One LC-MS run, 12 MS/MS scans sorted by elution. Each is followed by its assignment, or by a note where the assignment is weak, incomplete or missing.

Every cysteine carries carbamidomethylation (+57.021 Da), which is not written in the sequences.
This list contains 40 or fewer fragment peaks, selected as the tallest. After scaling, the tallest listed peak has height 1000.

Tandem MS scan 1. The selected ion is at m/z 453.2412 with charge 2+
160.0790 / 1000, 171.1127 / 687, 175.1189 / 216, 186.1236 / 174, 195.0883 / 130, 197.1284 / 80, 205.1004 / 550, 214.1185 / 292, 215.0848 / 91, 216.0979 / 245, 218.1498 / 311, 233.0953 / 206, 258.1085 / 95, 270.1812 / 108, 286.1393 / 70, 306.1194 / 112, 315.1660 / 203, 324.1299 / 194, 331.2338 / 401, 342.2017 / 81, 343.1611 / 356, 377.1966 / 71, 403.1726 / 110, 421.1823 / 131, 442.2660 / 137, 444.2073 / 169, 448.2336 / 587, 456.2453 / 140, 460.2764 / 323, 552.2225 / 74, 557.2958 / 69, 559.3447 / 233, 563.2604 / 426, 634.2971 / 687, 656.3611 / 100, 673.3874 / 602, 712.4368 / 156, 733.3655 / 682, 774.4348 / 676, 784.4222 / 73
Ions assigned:
y2 +AK: 218.1498
y3 +L: 331.2338
y4 +E: 460.2764
y5 +V: 559.3447
y6 +N: 673.3874
y7 +T: 774.4348
b2 +MT: 233.0953
y4-18: 442.2660
y6-17: 656.3611
b2-18: 215.0848
a2: 205.1004
int. TNV: 315.1660
int. VEL: 342.2017
int. NVE: 343.1611
int. TNVE: 444.2073
int. NVEL: 456.2453
Peptide candidates:
- MTNVELAK [99%]

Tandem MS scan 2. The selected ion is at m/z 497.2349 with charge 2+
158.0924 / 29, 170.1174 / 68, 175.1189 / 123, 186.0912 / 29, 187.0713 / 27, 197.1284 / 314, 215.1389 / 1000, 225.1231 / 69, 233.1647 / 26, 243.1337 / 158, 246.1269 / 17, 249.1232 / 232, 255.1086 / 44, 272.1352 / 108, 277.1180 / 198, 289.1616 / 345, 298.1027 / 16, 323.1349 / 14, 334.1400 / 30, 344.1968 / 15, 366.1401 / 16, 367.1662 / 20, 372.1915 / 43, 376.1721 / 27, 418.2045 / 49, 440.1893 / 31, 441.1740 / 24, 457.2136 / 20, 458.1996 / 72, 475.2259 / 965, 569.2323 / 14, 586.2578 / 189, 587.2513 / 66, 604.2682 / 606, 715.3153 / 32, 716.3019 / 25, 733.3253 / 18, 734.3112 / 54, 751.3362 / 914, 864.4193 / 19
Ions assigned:
y1 +R: 175.1189
y2 +N: 289.1616
y3 +E: 418.2045
y4 +G: 475.2259
y5 +E: 604.2682
y6 +F: 751.3362
y6^2: 376.1721
y7 +I: 864.4193
b2 +EI: 243.1337
y1-17: 158.0924
y2-17: 272.1352
y4-18: 457.2136
y4-17: 458.1996
y5-18: 586.2578
y6-18: 733.3253
y6-17: 734.3112
y6-18^2: 367.1662
b2-18: 225.1231
b3-18: 372.1915
a2: 215.1389
int. EG: 187.0713
int. FE-28: 249.1232
int. FE: 277.1180
int. FEG: 334.1400
Peptide candidates:
- EIFEGENR [99%]

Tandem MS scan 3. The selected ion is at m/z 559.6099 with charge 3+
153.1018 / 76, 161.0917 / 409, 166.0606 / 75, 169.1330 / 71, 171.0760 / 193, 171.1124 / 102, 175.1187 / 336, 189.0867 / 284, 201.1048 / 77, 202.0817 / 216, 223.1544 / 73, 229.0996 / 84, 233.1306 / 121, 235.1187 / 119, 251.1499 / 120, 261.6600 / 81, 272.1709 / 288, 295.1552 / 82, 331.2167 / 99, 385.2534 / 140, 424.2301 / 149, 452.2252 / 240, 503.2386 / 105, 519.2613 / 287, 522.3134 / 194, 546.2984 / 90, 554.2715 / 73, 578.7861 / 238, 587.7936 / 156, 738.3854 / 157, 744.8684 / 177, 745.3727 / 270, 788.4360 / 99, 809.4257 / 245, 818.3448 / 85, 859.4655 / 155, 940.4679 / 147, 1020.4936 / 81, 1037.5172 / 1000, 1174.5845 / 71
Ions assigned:
y1 +R: 175.1187
y2 +P: 272.1709
y3 +L: 385.2534
y4 +H: 522.3134
y4^2: 261.6600
y6 +SE: 738.3854
y7 +A: 809.4257
y8 +M: 940.4679
y9 +P: 1037.5172
y9^2: 519.2613
y10 +H: 1174.5845
y10^2: 587.7936
y13^2 +SNI: 744.8684
b2 +ST: 189.0867
b5 +SNI: 503.2386
y9-17: 1020.4936
y10-18^2: 578.7861
b2-18: 171.0760
a2: 161.0917
int. PM-28: 201.1048
int. SN: 202.0817
int. IH-28: 223.1544
int. PM: 229.0996
int. HP: 235.1187
int. IH: 251.1499
int. SNIH: 452.2252
y13^2+i: 745.3727
Peptide candidates:
- STSNIHPMASEHLPR [99%]

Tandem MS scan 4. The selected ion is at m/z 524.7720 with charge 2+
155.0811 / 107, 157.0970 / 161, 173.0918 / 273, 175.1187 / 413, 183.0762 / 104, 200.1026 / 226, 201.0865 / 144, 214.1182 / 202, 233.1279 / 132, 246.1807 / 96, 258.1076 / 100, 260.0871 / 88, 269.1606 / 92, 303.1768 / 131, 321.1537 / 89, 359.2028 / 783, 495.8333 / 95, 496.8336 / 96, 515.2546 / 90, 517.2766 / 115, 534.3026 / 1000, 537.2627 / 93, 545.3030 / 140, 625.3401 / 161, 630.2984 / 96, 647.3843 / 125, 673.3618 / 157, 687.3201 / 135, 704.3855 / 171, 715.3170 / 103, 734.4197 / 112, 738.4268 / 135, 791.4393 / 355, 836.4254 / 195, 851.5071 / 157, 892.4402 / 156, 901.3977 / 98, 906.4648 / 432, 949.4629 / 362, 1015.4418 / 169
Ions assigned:
y1 +R: 175.1187
y4 +PVY: 534.3026
y5 +I: 647.3843
y6 +S: 734.4197
y7 +G: 791.4393
y8 +D: 906.4648
b3 +AAD: 258.1076
y2-17: 321.1537
y4-17: 517.2766
y6-17^2: 359.2028
int. DGS: 260.0871
Peptide candidates:
- AADGSIPVYR [99%]

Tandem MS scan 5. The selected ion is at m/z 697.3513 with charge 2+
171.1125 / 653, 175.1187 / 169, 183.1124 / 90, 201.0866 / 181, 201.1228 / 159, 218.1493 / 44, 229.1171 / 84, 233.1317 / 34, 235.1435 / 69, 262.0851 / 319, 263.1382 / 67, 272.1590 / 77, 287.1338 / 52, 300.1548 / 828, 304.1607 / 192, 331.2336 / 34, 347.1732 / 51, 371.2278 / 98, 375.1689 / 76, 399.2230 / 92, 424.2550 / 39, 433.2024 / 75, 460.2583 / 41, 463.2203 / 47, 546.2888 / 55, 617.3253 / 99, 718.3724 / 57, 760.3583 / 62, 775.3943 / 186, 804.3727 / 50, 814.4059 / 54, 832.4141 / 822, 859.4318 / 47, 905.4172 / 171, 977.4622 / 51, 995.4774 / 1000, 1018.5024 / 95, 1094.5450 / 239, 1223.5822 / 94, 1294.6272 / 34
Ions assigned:
y1 +R: 175.1187
y2 +E: 304.1607
y3 +E: 433.2024
y4 +I: 546.2888
y5 +A: 617.3253
y6 +T: 718.3724
y7 +G: 775.3943
y8 +G: 832.4141
y9 +Y: 995.4774
y10 +V: 1094.5450
y11 +E: 1223.5822
y12 +A: 1294.6272
b2 +VA: 171.1125
b3 +E: 300.1548
b4 +V: 399.2230
y2-17: 287.1338
y8-18: 814.4059
y9-18: 977.4622
a3: 272.1590
a4: 371.2278
int. AE: 201.0866
int. EV-28: 201.1228
int. EV: 229.1171
int. VY-28: 235.1435
int. VY: 263.1382
int. AEVY: 463.2203
Peptide candidates:
- VAEVYGGTAIEER [99%]
Probable co-eluting peptide: GGM(ox)ILTNDEDIAK, charge 2, m/z 696.84; its peaks: y2 218.1493, b3 262.0851, y3 331.2336, b4 375.1689, y7 804.3727, y8 905.4172, y9 1018.5024

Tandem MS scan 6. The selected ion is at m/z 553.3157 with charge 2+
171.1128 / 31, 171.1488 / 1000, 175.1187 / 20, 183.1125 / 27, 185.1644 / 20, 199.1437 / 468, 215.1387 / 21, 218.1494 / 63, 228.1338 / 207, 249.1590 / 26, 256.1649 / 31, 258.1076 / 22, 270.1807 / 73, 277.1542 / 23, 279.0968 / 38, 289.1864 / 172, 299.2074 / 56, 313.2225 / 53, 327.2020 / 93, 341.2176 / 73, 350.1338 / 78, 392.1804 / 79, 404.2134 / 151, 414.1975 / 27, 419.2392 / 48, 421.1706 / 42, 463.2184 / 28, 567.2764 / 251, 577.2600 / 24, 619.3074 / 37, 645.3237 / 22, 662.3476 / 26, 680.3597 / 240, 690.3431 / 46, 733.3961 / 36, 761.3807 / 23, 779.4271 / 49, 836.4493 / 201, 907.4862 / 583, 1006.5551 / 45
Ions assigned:
y2 +AK: 218.1494
y3 +A: 289.1864
y4 +D: 404.2134
y5 +Y: 567.2764
y6 +I: 680.3597
y7 +V: 779.4271
y8 +G: 836.4493
y9 +A: 907.4862
y10 +V: 1006.5551
b2 +VV: 199.1437
b3 +A: 270.1807
b4 +G: 327.2020
y6-18: 662.3476
a2: 171.1488
a4: 299.2074
int. VA: 171.1128
int. VAG: 228.1338
int. IY-28: 249.1590
int. DAA: 258.1076
int. IY: 277.1542
int. YD: 279.0968
int. AGVI: 341.2176
int. YDA: 350.1338
int. IYD: 392.1804
int. YDAA: 421.1706
int. IYDA: 463.2184
Peptide candidates:
- VVAGVIYDAAK [99%]

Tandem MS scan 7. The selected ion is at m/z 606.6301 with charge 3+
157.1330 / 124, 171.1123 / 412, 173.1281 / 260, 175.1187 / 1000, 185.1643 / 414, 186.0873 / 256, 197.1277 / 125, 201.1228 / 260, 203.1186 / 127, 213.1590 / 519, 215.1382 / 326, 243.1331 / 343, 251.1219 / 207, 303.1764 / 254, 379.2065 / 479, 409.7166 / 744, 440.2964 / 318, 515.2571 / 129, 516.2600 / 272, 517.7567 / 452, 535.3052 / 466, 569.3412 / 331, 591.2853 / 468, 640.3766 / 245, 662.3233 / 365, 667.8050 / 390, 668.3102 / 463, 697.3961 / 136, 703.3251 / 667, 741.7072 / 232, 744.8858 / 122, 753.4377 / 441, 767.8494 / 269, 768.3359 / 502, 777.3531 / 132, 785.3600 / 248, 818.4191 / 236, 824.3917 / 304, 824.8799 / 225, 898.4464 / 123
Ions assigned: nothing assigned
Peptide candidates: not identified

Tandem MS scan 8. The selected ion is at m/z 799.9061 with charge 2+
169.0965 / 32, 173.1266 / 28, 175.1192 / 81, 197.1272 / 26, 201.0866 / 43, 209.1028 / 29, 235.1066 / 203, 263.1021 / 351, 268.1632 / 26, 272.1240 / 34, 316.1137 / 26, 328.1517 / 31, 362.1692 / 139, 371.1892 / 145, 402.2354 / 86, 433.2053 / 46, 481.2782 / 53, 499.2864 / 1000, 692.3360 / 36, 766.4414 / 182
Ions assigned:
y4: 402.2354
y5 +P: 499.2864
y8 +PAV: 766.4414
b2 +DF: 263.1021
b3 +V: 362.1692
b4 +A: 433.2053
y5-18: 481.2782
a2: 235.1066
int. AP: 169.0965
int. VP: 197.1272
int. AE: 201.0866
int. PAV: 268.1632
int. AEA: 272.1240
int. VAEA: 371.1892
Peptide candidates:
- DFVAEAEAPAVPPGTK [90%]

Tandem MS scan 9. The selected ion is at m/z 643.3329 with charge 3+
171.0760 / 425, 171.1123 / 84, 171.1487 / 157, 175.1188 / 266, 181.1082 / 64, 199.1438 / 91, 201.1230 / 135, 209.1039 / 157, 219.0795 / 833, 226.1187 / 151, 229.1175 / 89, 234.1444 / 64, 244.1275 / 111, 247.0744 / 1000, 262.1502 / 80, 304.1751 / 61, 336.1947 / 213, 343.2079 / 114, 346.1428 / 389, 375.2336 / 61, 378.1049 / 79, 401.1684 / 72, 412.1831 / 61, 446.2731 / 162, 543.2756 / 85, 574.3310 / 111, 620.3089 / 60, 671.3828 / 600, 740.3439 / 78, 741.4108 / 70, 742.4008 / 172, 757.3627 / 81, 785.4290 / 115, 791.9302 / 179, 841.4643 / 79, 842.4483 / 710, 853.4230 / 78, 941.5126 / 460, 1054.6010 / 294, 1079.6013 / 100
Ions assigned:
y1 +R: 175.1188
y2 +S: 262.1502
y3 +L: 375.2336
y4 +A: 446.2731
y5 +Q: 574.3310
y6 +P: 671.3828
y6^2: 336.1947
y7 +N: 785.4290
y8 +G: 842.4483
y9 +V: 941.5126
y10 +L: 1054.6010
y14^2: 742.4008
y15^2 +V: 791.9302
y16^2 +V: 841.4643
b2 +DM: 247.0744
b3 +V: 346.1428
b12-18^2: 620.3089
a2: 219.0795
int. VA: 171.1123
int. VV-28: 171.1487
int. VV: 199.1438
int. LS: 201.1230
int. PQ: 226.1187
int. DK: 244.1275
int. VADD: 401.1684
Peptide candidates:
- DMVVADDKLVGNPQALSR [99%]

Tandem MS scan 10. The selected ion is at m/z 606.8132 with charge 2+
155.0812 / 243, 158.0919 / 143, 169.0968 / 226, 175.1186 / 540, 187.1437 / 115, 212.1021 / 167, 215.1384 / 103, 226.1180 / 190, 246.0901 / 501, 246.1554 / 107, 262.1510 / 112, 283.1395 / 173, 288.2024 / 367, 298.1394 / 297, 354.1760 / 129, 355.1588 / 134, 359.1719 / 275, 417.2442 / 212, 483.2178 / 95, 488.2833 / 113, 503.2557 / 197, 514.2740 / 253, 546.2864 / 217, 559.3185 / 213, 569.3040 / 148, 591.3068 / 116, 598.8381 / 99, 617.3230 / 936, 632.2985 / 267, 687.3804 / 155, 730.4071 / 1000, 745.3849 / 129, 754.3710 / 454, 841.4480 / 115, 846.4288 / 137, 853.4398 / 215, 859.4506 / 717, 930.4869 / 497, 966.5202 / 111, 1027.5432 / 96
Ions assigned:
y1 +R: 175.1186
y2 +L: 288.2024
y3 +E: 417.2442
y4 +E: 546.2864
y5 +A: 617.3230
y6 +I: 730.4071
y7 +E: 859.4506
y8 +A: 930.4869
y9 +P: 1027.5432
y9^2: 514.2740
b4: 283.1395
b5 +A: 354.1760
b6 +E: 483.2178
a3: 158.0919
int. GP: 155.0812
int. PA: 169.0968
int. GGP: 212.1021
int. GPA: 226.1180
int. PAE: 298.1394
int. GPAE: 355.1588
Peptide candidates:
- AGGPAEIAEELR [99%]

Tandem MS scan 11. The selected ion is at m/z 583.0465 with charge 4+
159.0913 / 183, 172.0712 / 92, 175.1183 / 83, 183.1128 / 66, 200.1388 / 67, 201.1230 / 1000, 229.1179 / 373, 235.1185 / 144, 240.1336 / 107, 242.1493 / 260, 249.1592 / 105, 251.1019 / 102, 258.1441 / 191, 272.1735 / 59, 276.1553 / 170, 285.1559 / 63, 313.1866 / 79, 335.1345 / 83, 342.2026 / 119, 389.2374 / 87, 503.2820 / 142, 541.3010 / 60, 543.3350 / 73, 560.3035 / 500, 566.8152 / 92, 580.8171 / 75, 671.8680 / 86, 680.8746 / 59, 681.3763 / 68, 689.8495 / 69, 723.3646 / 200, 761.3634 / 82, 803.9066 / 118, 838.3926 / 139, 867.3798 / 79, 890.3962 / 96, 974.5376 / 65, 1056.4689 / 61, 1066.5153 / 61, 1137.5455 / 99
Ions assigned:
y2 +EK: 276.1553
y3 +I: 389.2374
y4 +N: 503.2820
y5 +G: 560.3035
y6 +Y: 723.3646
y7 +D: 838.3926
y9 +SM: 1056.4689
b2 +DI: 229.1179
b3 +L: 342.2026
b5 +QA: 541.3010
b9: 974.5376
b10^2 +W: 580.8171
b12^2 +LS: 680.8746
b14^2 +MD: 803.9066
y2-18: 258.1441
b12-18^2: 671.8680
a2: 201.1230
int. GN: 172.0712
int. AK: 200.1388
int. PH: 235.1185
int. LQ: 242.1493
int. GNI: 285.1559
int. LQA: 313.1866
int. YGN: 335.1345
imm(W): 159.0913
b12^2+i: 681.3763
Peptide candidates:
- DILQAAKPHWLSMDYGNIEK [99%]

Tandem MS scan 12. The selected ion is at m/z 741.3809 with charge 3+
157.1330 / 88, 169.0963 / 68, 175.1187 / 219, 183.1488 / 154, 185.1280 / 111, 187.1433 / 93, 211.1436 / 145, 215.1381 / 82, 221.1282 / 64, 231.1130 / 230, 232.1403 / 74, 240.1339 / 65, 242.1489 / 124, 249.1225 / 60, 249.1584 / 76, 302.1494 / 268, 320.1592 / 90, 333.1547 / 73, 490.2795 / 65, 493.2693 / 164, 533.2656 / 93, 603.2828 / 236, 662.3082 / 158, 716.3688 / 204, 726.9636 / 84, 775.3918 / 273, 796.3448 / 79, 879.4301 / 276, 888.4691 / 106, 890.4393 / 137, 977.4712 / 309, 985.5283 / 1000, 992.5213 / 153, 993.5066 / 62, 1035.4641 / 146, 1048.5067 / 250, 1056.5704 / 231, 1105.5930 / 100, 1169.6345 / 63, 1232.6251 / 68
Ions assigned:
y1 +R: 175.1187
y4 +QTE: 533.2656
y5 +E: 662.3082
y6 +L: 775.3918
y7 +L: 888.4691
y8 +P: 985.5283
y8^2: 493.2693
y9 +A: 1056.5704
b3 +FGQ: 333.1547
b7: 796.3448
b10-18: 1035.4641
int. IA-28: 157.1330
int. AP: 169.0963
int. PL-28: 183.1488
int. IA: 185.1280
int. TI-28: 187.1433
int. PL: 211.1436
int. TI: 215.1381
Peptide candidates:
- FGQQMGFGVTIAPLLEQTER [99%]
Probable co-eluting peptide: GALAQMGAEGAGVLLYLNQEGR, charge 3, m/z 740.05; its peaks: y2 232.1403, b3 242.1489, y5 603.2828, y6 716.3688, y7 879.4301, y9 1105.5930

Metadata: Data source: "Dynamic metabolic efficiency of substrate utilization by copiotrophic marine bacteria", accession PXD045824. Organisms in this study: Alteromonas macleodii and Ruegeria pomeroyi DSS-3. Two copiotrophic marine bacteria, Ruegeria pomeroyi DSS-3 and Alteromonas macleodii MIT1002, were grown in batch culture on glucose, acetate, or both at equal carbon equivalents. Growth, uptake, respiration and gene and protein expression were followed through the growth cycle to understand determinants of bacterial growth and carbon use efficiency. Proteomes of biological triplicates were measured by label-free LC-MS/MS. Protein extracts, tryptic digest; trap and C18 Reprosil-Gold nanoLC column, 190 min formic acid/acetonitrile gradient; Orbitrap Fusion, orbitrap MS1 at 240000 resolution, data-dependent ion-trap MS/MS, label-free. Recorded for this sample: strain: DSS-3; material: cells; medium: acetate. Proteolysis was carried out with trypsin. Data were collected on Orbitrap Fusion.